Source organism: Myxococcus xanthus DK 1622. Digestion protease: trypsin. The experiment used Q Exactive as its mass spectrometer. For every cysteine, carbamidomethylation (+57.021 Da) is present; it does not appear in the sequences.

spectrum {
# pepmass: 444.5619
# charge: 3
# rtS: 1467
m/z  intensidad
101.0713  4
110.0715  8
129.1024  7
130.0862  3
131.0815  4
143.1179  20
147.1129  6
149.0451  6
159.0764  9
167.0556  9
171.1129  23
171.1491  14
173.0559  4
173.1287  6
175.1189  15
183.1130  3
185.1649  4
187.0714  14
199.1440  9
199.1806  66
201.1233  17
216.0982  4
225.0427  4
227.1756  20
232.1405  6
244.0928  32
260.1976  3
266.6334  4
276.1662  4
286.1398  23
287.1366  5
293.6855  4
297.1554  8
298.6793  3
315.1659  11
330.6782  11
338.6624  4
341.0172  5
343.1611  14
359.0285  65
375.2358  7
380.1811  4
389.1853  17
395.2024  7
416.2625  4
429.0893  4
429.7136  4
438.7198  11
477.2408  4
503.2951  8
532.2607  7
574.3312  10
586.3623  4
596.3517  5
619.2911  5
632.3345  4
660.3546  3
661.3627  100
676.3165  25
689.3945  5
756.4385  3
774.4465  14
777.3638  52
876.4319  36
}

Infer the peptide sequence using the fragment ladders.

With m/z 444.5619 and charge 3+, the precursor has a neutral mass of 1330.664 Da.

We read the y series from the C-terminus, starting from water plus a proton (19.018):
y1 175.1189: +156.1011 = R
y2 232.1405: +57.0216 = G
y3 395.2024: +163.0619 = Y
y4 532.2607: +137.0583 = H
y5 619.2911: +87.0304 = S
y6 676.3165: +57.0254 = G
y7 777.3638: +101.0473 = T
y8 876.4319: +99.0681 = V
Intact peptide (MH+) less the final y ion: 455.24 = an unread stretch

With a proton (1.007) as the starting point, the b ladder from the N-terminus reads:
b2 171.1129: +170.1056 = a gap (could be A + V, or G + L/I, in either order)
b3 286.1398: +115.0269 = D

b 286.1398 plus y 876.4319 differs from the neutral mass plus two protons by 170.11 = a gap (could be A + V, or G + L/I, in either order)

Putting the steps together: <gap 170.1056>D<gap 170.11>VTGSHYGR. This is not a full sequence.

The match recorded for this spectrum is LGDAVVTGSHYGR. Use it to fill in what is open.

170.1056: LG, 170.106 by calculation
170.11: AV, 170.106 by calculation
Calculated mass 1330.663 Da; observed 1330.664 Da.

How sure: confident, 99%
Peak identities:
* 110.07 = H immonium
* 143.12 = a2
* 171.11 = b2
* 175.12 = y1
* 232.14 = y2
* 244.09 = int(GDA)
* 266.63 = y4²⁺
* 286.14 = b3
* 338.66 = y6²⁺
* 343.16 = int(GDAV)
* 380.18 = y7-H2O²⁺
* 389.19 = y7²⁺
* 395.20 = y3
* 429.71 = y8-H2O²⁺
* 438.72 = y8²⁺
* 532.26 = y4
* 619.29 = y5
* 676.32 = y6
* 777.36 = y7
* 876.43 = y8